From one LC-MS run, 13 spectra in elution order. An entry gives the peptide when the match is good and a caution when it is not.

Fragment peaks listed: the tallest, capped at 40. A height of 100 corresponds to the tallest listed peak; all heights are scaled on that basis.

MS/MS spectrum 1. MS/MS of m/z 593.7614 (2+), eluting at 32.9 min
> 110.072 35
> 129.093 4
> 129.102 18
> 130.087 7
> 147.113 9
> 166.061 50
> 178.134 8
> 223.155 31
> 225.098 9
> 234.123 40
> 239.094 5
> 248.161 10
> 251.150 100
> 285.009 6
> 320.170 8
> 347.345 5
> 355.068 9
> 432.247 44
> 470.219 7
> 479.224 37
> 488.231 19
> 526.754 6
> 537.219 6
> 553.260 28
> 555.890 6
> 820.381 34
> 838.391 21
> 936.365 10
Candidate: LHS(ph)YSSPSTK
Match probability: 0.45
Not ruled out: LHSYSS(ph)PSTK (confidence 0.40); LHSYS(ph)SPSTK (confidence 0.10)
Protein's organism: Homo sapiens
Observed mass: 1185.508 Da
What each peak is, assuming the first:
  110.072 imm. H
  129.102 y1-H2O+
  130.087 y1-NH3+
  147.113 y1+
  223.155 a2+
  248.161 y2+
  251.150 b2+
  320.170 b3-H3PO4+
  432.247 y4+
  488.231 y9-H3PO4++
  537.219 y9++
  838.391 y8-H3PO4+
  936.365 y8+

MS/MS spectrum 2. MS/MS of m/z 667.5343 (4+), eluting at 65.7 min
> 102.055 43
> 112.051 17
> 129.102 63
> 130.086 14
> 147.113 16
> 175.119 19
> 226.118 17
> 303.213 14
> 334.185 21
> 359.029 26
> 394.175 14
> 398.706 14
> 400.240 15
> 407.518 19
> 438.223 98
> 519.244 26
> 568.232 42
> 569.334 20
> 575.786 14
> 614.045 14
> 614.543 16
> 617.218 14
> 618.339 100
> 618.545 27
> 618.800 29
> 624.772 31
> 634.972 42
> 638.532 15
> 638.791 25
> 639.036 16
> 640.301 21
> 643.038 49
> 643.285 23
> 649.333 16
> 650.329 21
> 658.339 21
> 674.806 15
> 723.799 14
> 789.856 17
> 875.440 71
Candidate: RSRPTS(ph)EGS(ph)DIESTEPQKQC(cam)SK
Match probability: 0.55
Not ruled out: RSRPT(ph)SEGS(ph)DIESTEPQKQC(cam)SK (confidence 0.25); RS(ph)RPTSEGS(ph)DIESTEPQKQC(cam)SK (confidence 0.05)
Protein's organism: Homo sapiens
Observed mass: 2666.108 Da
What each peak is, assuming the first:
  102.055 imm. E
  129.102 y1-H2O+
  130.086 y1-NH3+
  147.113 y1+
  334.185 b6-H3PO4++
  394.175 y3+
  398.706 b7-H3PO4++
  400.240 b3+
  438.223 y7++
  568.232 b10-H3PO4++
  617.218 b10++
  624.772 b11-H3PO4++
  643.038 prec-H3PO4++++
  643.285 prec-H3PO4++++ isotope
  650.329 y5+
  875.440 y7+

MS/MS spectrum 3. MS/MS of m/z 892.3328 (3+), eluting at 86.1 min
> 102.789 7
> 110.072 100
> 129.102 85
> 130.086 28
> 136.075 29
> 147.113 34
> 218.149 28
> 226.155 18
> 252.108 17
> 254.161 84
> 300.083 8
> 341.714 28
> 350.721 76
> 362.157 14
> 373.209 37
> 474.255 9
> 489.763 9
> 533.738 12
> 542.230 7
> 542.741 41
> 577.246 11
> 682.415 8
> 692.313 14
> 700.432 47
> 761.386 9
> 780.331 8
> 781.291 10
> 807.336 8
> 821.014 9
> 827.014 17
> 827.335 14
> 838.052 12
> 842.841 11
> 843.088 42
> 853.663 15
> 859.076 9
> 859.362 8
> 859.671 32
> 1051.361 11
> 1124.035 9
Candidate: RPS(ph)TAVDEEDEDS(ph)PSEC(cam)HTPEK
Match probability: 0.50
Not ruled out: RPST(ph)AVDEEDEDS(ph)PSEC(cam)HTPEK (confidence 0.30); RPS(ph)TAVDEEDEDSPS(ph)EC(cam)HTPEK (confidence 0.05); other (confidence 0.15)
Protein's organism: Homo sapiens
Observed mass: 2673.977 Da
What each peak is, assuming the first:
  110.072 imm. H
  129.102 y1-H2O+
  130.086 y1-NH3+
  147.113 y1+
  254.161 b2+
  373.209 y3+
  474.255 y4+
  533.738 y9-H2O++
  542.741 y9++
  577.246 y10-H3PO4++
  692.313 b6+
  807.336 b7+
  859.671 prec-H3PO4+++

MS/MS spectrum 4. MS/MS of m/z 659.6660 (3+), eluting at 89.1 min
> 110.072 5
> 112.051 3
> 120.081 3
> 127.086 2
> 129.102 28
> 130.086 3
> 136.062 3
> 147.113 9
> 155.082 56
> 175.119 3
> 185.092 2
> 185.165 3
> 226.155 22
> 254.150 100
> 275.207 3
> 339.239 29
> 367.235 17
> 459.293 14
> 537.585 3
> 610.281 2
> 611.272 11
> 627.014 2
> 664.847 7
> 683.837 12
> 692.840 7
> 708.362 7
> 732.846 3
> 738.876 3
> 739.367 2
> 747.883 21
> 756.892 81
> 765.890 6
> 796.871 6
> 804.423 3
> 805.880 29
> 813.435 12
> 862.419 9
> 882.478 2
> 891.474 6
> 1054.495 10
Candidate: PGVIPSESNGLSRGS(ph)PSKK
Match probability: 0.75
Not ruled out: PGVIPSESNGLS(ph)RGSPSKK (confidence 0.10); PGVIPSES(ph)NGLSRGSPSKK (confidence 0.10)
Protein's organism: Homo sapiens
Observed mass: 1975.976 Da
What each peak is, assuming the first:
  127.086 a2+
  129.102 y1-H2O+
  130.086 y1-NH3+
  147.113 y1+
  155.082 b2+
  185.092 PS internal
  226.155 a3+
  254.150 b3+
  275.207 y2+
  339.239 a4+
  367.235 b4+
  459.293 y4+
  664.847 y13-H3PO4++
  708.362 y14-H3PO4++
  756.892 y15-H3PO4++
  796.871 y15-H2O++
  805.880 y15++
  813.435 y16-H3PO4++
  862.419 y16++
  891.474 y18-H3PO4++

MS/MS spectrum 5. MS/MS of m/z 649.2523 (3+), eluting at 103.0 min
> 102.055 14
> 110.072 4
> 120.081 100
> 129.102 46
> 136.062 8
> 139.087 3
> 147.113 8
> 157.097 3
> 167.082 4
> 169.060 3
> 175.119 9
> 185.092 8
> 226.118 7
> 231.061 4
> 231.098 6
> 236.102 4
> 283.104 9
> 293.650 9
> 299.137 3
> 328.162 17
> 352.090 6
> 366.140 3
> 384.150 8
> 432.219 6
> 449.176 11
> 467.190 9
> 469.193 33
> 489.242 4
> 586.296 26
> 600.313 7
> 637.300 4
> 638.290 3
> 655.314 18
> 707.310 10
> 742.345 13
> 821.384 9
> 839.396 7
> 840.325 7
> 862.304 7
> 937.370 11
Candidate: EGNTTEDDFPSS(ph)PGNGNK
Match probability: 0.90
Protein's organism: Homo sapiens
Observed mass: 1944.735 Da
Residues the ladder does not order: E1-D8, S11-S12, N15-N17
What each peak is:
  102.055 a1+
  120.081 imm. F
  129.102 y1-H2O+
  147.113 y1+
  157.097 PS-CO internal
  167.082 PS-H2O internal
  169.060 b2-H2O+
  185.092 PS internal
  231.061 DD internal
  231.098 TE internal
  283.104 b3-H2O+
  293.650 y6++
  328.162 y7-H3PO4++
  352.090 PSS(ph) internal
  384.150 b4-H2O+
  432.219 y4+
  469.193 y9++
  489.242 y5+
  586.296 y6+
  655.314 y7-H3PO4+
  742.345 y8-H3PO4+
  839.396 y9-H3PO4+
  840.325 y8+
  862.304 b8+
  937.370 y9+

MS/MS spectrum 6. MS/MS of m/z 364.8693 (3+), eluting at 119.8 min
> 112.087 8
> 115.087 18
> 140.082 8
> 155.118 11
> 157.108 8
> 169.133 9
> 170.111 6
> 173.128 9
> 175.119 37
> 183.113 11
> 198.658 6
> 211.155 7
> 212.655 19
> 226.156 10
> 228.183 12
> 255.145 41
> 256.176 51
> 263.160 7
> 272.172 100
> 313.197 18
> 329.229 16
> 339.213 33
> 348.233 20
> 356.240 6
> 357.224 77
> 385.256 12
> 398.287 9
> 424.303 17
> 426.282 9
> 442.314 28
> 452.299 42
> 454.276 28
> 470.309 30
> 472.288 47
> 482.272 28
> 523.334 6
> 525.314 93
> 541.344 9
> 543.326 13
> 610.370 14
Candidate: RVTIAS(ph)LPR
Match probability: 0.80
Not ruled out: RVT(ph)IASLPR (confidence 0.20)
Protein's organism: Homo sapiens
Observed mass: 1091.586 Da
What each peak is, assuming the first:
  112.087 imm. R-NH3
  157.108 y1-H2O+
  170.111 b3-H2O++
  175.119 y1+
  228.183 a2+
  255.145 y2-NH3+
  256.176 b2+
  263.160 y5-H3PO4++
  272.172 y2+
  329.229 a3+
  339.213 b3-H2O+
  357.224 b3+
  385.256 y3+
  442.314 a4+
  452.299 b4-H2O+
  454.276 y4-H3PO4+
  470.309 b4+
  523.334 b5-H2O+
  525.314 y5-H3PO4+
  541.344 b5+
  610.370 b6-H3PO4+

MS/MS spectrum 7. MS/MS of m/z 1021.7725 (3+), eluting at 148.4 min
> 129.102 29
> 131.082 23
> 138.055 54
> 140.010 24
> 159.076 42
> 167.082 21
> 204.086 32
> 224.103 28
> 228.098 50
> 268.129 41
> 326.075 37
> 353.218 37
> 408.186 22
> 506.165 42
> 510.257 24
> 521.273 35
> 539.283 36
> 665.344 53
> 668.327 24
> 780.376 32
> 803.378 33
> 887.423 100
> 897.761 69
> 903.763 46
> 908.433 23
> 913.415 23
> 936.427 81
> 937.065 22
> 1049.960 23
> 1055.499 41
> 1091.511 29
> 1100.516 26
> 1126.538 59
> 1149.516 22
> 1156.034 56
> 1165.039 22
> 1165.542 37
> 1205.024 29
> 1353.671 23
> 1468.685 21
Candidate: SAS(ph)PTIEAQGTS(ph)PAHDNIAFQDSTSKDK
Match probability: 0.85
Not ruled out: SAS(ph)PTIEAQGT(ph)SPAHDNIAFQDSTSKDK (confidence 0.15)
Protein's organism: Homo sapiens
Observed mass: 3062.296 Da
Residues the ladder does not order: S1-A2, P4-E7, A8-Q9, G10-S12, P13-A14, N17-I18, S23-K28
What each peak is, assuming the first:
  129.102 y1-H2O+
  131.082 a2+
  159.076 b2+
  228.098 b3-H3PO4+
  326.075 b3+
  506.165 b5-H2O+
  539.283 b6-H3PO4+
  665.344 y6+
  668.327 b7-H3PO4+
  780.376 y7+
  803.378 y14++
  887.423 y16++
  908.433 y8+
  913.415 y25+++
  1049.960 y19++
  1055.499 y9+
  1100.516 y21-H3PO4++
  1126.538 y10+
  1149.516 y21++
  1165.039 y22-H3PO4++
  1165.542 y22-H3PO4++ isotope
  1205.024 y22-H2O++
  1353.671 y12+
  1468.685 y13+

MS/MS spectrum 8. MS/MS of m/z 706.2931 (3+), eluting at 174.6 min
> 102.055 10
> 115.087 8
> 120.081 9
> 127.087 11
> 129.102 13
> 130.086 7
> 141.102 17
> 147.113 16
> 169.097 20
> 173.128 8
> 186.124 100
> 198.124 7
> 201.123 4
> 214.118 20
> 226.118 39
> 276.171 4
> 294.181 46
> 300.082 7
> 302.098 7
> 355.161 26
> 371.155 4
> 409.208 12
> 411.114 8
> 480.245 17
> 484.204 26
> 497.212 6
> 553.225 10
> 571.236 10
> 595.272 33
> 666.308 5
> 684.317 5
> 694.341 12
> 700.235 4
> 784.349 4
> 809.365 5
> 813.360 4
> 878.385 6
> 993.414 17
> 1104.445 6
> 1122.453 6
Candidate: NVPQEESLEDS(ph)DVDADFK
Match probability: 0.99
Protein's organism: Homo sapiens
Observed mass: 2115.857 Da
Residues the ladder does not order: N1-V2, P3-S7, L8-S11
What each peak is:
  102.055 imm. E
  120.081 imm. F
  129.102 y1-H2O+
  130.086 y1-NH3+
  147.113 y1+
  173.128 SL-CO internal
  186.124 a2+
  198.124 PQ-CO internal
  201.123 SL internal
  214.118 b2+
  226.118 PQ internal
  276.171 y2-H2O+
  294.181 y2+
  302.098 DAD internal
  355.161 PQE internal
  409.208 y3+
  480.245 y4+
  484.204 PQEE internal
  497.212 y9-H3PO4++
  571.236 PQEES internal
  595.272 y5+
  684.317 PQEESL internal
  694.341 y6+
  784.349 b7+
  809.365 y7+
  878.385 y8-H3PO4+
  993.414 y9-H3PO4+
  1122.453 y10-H3PO4+

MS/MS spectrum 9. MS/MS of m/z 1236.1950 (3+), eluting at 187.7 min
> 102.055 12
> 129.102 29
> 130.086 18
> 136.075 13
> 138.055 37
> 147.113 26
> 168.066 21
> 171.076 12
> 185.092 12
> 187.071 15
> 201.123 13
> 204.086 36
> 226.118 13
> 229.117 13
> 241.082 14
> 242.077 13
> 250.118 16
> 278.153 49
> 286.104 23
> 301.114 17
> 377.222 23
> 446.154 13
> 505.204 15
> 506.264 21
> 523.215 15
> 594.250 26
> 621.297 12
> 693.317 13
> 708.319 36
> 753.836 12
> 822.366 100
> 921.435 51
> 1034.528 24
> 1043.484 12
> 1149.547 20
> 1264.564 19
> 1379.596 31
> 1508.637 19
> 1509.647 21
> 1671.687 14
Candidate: TS(ph)DPSAAVNHVSSTTSLGENYEDDDLVNSDEVMK
Match probability: 0.35
Not ruled out: TSDPSAAVNHVS(ph)STTSLGENYEDDDLVNSDEVMK (confidence 0.15); TSDPSAAVNHVSS(ph)TTSLGENYEDDDLVNSDEVMK (confidence 0.10); TSDPSAAVNHVSSTTS(ph)LGENYEDDDLVNSDEVMK (confidence 0.10); other (confidence 0.30)
Observed mass: 3705.563 Da
What each peak is, assuming the first:
  102.055 imm. E
  129.102 y1-H2O+
  130.086 y1-NH3+
  136.075 imm. Y
  147.113 y1+
  171.076 b2-H3PO4+
  185.092 PS internal
  187.071 GE internal
  201.123 SL internal
  229.117 DL internal
  278.153 y2+
  286.104 b3-H3PO4+
  301.114 GEN internal
  377.222 y3+
  446.154 NSDE internal
  506.264 y4+
  621.297 y5+
  708.319 y6+
  822.366 y7+
  921.435 y8+
  1034.528 y9+
  1149.547 y10+
  1264.564 y11+
  1379.596 y12+
  1508.637 y13+
  1509.647 y13+ isotope
  1671.687 y14+

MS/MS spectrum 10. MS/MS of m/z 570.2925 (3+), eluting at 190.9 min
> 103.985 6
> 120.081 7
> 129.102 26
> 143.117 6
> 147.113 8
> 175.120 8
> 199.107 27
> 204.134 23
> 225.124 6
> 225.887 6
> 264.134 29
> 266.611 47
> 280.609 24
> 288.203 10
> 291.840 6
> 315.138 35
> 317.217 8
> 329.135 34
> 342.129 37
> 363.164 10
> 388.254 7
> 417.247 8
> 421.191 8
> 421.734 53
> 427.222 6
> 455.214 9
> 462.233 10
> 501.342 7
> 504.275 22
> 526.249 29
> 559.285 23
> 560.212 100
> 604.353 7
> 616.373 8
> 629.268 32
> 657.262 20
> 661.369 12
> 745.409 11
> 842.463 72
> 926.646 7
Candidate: TPS(ph)PPPPIPEDIALGK
Match probability: 0.95
Protein's organism: Homo sapiens
Observed mass: 1707.856 Da
Residues the ladder does not order: T1-P2, S3-P5, P7-I8, E10-D11
What each peak is:
  129.102 y1-H2O+
  147.113 y1+
  199.107 b2+
  204.134 y2+
  317.217 y3+
  342.129 PED internal
  388.254 y4+
  421.734 y8++
  455.214 IPED internal
  462.233 b5-H3PO4+
  501.342 y5+
  526.249 PEDIA internal
  559.285 b6-H3PO4+
  560.212 b5+
  629.268 a6+
  657.262 b6+
  745.409 y7+
  842.463 y8+

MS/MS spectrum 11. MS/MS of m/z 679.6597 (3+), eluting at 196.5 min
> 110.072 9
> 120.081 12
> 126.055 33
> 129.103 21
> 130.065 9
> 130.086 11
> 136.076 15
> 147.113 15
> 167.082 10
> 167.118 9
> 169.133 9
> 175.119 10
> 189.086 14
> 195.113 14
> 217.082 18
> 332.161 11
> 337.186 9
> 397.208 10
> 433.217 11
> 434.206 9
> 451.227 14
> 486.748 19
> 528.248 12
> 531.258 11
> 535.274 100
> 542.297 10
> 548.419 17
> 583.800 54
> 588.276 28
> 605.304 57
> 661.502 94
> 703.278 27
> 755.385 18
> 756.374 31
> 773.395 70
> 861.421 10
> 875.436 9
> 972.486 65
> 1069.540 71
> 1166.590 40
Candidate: QGPVS(ph)PGPAPPPSFIMSYK
Match probability: 0.99
Protein's organism: Homo sapiens
Observed mass: 2035.957 Da
Residues the ladder does not order: Q1-G7, P8-A9, S13-I15, S17-Y18
What each peak is:
  120.081 imm. F
  129.103 y1-H2O+
  130.086 y1-NH3+
  136.076 imm. Y
  147.113 y1+
  167.118 PP-CO internal
  195.113 PP internal
  332.161 PSF internal
  397.208 y3+
  451.227 b5-H3PO4+
  486.748 y8++
  528.248 y4+
  535.274 y9++
  542.297 PPSFI internal
  583.800 y10++
  605.304 b7-H3PO4+
  703.278 b7+
  773.395 b9-H3PO4+
  875.436 y7+
  972.486 y8+
  1069.540 y9+
  1166.590 y10+

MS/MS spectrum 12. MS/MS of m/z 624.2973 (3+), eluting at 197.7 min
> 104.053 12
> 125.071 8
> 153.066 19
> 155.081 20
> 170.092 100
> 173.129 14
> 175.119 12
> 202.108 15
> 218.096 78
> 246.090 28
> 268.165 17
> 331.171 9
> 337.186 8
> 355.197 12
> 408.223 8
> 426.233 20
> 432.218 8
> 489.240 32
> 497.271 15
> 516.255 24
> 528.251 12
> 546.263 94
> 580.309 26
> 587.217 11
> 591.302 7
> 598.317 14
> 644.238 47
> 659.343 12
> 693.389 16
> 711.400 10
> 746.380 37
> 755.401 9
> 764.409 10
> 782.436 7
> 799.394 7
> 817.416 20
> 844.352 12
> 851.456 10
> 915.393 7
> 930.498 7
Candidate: NMPGLSAATLASLGGTSS(ph)R
Match probability: 0.55
Not ruled out: NMPGLSAATLASLGGTS(ph)SR (confidence 0.40)
Protein's organism: Homo sapiens
Observed mass: 1869.870 Da
What each peak is, assuming the first:
  104.053 imm. M
  155.081 PG internal
  175.119 y1+
  218.096 a2+
  246.090 b2+
  268.165 PGL internal
  331.171 y3-H3PO4+
  355.197 PGLS internal
  426.233 PGLSA internal
  432.218 y4-H3PO4+
  489.240 y5-H3PO4+
  497.271 PGLSAA internal
  546.263 y6-H3PO4+
  587.217 y5+
  644.238 y6+
  659.343 y7-H3PO4+
  746.380 y8-H3PO4+
  764.409 y17-H3PO4++
  817.416 y9-H3PO4+
  844.352 y8+
  915.393 y9+
  930.498 y10-H3PO4+

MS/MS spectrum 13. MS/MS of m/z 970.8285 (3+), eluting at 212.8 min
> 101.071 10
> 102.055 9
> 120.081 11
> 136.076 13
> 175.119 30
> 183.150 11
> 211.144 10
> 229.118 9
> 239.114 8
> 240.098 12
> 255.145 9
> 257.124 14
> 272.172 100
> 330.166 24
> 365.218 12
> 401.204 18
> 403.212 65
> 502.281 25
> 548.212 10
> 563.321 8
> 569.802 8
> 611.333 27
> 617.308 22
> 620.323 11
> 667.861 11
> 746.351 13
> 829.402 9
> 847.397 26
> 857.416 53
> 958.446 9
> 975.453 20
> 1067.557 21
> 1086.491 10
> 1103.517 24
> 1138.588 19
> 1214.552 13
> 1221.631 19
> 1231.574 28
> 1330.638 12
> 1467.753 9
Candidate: IPVPSS(ph)PVPIATIDLVQQQTEDVMPR
Match probability: 0.70
Not ruled out: IPVPS(ph)SPVPIATIDLVQQQTEDVMPR (confidence 0.25)
Protein's organism: Homo sapiens
Observed mass: 2909.464 Da
What each peak is, assuming the first:
  101.071 imm. Q
  102.055 imm. E
  175.119 y1+
  183.150 a2+
  211.144 b2+
  229.118 ID internal
  255.145 y2-NH3+
  257.124 QQ internal
  272.172 y2+
  330.166 TID internal
  401.204 ATID internal
  403.212 y3+
  502.281 y4+
  548.212 PVPSS(ph) internal
  563.321 b6-H3PO4+
  617.308 y5+
  746.351 y6+
  847.397 y7+
  857.416 b8+
  975.453 y8+
  1067.557 b10+
  1086.491 y9-NH3+
  1103.517 y9+
  1138.588 b11+
  1214.552 y10-NH3+
  1221.631 b12-H2O+
  1231.574 y10+
  1330.638 y11+
  1467.753 b14+

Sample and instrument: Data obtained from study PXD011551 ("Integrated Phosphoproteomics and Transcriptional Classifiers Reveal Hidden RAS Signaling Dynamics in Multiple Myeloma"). Derived from Homo sapiens. Cells lysed in guanidine HCl, trypsin digested, desalted on C18, phosphopeptides enriched by Fe3+-IMAC; nanoLC 3.5 h gradient on C18, Q Exactive Plus, data-dependent HCD, label-free. Recorded for this sample: health: multiple myeloma; strain: AMO-1; extract: phosphopeptide enrichment (Fe3+-IMAC). The enzyme used for digestion was trypsin. Spectra from Q Exactive Plus, fragmentation method HCD.